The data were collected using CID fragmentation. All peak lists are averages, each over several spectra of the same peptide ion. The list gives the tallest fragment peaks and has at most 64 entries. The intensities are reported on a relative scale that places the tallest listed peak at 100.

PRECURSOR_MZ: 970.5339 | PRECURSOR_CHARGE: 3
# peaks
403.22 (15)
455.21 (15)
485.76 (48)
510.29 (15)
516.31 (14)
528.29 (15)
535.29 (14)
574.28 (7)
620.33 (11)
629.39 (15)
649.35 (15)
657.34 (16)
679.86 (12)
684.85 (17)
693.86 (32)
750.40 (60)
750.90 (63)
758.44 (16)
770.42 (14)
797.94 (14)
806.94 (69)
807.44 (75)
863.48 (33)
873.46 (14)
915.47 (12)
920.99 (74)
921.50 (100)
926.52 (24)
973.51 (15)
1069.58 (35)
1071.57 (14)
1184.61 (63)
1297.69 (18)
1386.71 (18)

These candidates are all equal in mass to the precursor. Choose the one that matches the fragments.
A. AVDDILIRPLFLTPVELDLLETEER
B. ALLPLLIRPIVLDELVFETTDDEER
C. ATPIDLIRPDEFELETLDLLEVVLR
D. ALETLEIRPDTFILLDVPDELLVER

Choice D (ALETLEIRPDTFILLDVPDELLVER). Matched b and y ions stand at 0 for A, 0 for B, 2 for C and 22 for D.

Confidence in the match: 99%
Ion assignments:
* 921.50 = b16++ M+1
* 807.44 = b14++ M+1
* 920.99 = b16++
* 806.94 = b14++
* 1184.61 = y10
* 750.90 = b13++ M+1
* 750.40 = b13++
* 485.76 = y8++
* 1069.58 = y9
* 863.48 = b15++
* 693.86 = b12++
* 926.52 = b8
* 1386.71 = b12
* 1297.69 = y11
* 684.85 = b12-H2O++
* 657.34 = b6
* 758.44 = y6
* 649.35 = y11++
* 629.39 = y5
* 528.29 = b5
* 403.22 = y3
* 510.29 = b5-H2O
* 455.21 = internal PDEL
* 770.42 = b7
* 797.94 = b14-H2O++
* 873.46 = y7
* 516.31 = y4
* 535.29 = y9++
* 620.33 = b11++
* 574.28 = internal PDTFI